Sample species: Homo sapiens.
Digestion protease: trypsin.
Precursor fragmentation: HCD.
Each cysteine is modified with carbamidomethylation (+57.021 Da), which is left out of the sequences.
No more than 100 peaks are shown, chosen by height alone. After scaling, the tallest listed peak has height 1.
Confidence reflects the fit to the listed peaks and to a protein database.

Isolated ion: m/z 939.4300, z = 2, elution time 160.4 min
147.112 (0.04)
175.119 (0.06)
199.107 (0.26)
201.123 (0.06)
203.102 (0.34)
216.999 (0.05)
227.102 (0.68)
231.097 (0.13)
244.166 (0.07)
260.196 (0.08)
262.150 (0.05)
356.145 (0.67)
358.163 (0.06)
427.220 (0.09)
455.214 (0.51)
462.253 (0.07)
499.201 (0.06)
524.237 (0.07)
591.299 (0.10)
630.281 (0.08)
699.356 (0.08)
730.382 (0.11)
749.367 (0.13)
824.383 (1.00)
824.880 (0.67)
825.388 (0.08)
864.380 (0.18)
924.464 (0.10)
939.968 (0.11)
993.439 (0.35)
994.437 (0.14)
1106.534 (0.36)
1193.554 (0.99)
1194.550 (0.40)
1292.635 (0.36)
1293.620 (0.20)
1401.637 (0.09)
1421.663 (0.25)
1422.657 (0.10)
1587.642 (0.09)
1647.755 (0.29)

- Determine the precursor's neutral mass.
  It comes to 1876.845 Da, via (m/z − 1.00728) × 2.

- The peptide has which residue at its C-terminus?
  Residue: lysine (K).

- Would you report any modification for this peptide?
  Yes, as follows: deamidation on Q13.

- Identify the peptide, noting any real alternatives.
  TEPEEVSIEDSAQ[+0.9840]SDLK, 99%

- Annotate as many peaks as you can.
  y1 (147.112); y2 (260.196); y4 (462.253); y5 (591.299); y7 (749.367); y9 (993.439); y10 (1106.534); y11 (1193.554); y12 (1292.635); y13 (1421.663); y15 (1647.755); y15++ (824.383); b2 (231.097); a2 (203.102); int. EP-CO (199.107); int. SI (201.123); int. EP (227.102); int. EPE (356.145); int. EEV (358.163); int. PEEV (455.214); y15++ M+1 (824.880); y15++ M+2 (825.388); y9 M+1 (994.437); y11 M+1 (1194.550); y13 M+1 (1422.657)

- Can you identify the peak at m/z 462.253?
  The peak at m/z 462.253 is y4: the last 4 residues (SDLK), charge 1+.

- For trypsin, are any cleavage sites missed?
  No missed sites.